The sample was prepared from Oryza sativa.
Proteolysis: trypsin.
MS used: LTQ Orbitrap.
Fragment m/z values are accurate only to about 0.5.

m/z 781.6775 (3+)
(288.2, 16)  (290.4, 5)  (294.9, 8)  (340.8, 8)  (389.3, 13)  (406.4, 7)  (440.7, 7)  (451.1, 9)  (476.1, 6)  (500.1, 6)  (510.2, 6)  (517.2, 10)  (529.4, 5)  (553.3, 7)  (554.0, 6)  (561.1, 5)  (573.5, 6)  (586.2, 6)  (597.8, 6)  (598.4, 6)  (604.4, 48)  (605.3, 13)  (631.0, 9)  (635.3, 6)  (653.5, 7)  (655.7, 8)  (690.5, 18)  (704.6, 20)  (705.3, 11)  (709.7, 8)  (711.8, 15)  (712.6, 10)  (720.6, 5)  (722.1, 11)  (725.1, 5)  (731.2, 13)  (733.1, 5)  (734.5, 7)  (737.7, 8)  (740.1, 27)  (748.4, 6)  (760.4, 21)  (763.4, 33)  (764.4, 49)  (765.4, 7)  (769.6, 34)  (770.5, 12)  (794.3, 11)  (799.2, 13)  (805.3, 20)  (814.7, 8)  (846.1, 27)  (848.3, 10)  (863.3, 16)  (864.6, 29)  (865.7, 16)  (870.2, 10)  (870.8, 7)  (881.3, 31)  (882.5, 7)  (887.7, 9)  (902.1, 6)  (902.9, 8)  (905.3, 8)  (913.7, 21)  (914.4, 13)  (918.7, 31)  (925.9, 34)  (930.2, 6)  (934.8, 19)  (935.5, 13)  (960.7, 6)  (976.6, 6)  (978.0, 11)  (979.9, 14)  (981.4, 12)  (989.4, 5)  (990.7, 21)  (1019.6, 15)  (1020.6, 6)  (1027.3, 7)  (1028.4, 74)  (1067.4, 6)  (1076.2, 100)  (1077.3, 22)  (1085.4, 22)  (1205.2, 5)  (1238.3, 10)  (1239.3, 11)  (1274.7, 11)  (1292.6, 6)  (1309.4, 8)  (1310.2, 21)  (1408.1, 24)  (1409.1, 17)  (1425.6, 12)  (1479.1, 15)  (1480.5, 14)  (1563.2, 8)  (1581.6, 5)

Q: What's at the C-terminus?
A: Arginine, i.e. R.

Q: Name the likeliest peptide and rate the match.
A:
1. SSDGEEFEVEEAVAMESQTIR (99%)

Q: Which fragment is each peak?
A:
ion	m/z
b20-H2O(2+) or y19-H2O(2+)	1076.2
b19(2+)	1028.4
y5	604.4
b8	881.3
y7	864.6
y19(2+) or b20(2+)	1085.4
y16(2+)	934.8
y2	288.2
y7 iso1	865.7
b8-H2O	863.3
b19-H2O(2+)	1019.6
y8	935.5
y3	389.3
b18(2+)	978.0
y15(2+)	870.2
b11	1238.3
y4	517.2
b8 iso1	882.5
y10(2+)	553.3
b5	476.1

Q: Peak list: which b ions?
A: b5, b8, b11, b18 and b19.

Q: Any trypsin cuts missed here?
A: It has none.

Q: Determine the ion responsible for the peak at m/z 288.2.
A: Ion y2 is the peak at m/z 288.2: the last 2 residues (IR), charge 1+.

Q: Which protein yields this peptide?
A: SKP1-like protein 1 (SKP1, Q6PL11), residues 14 to 34.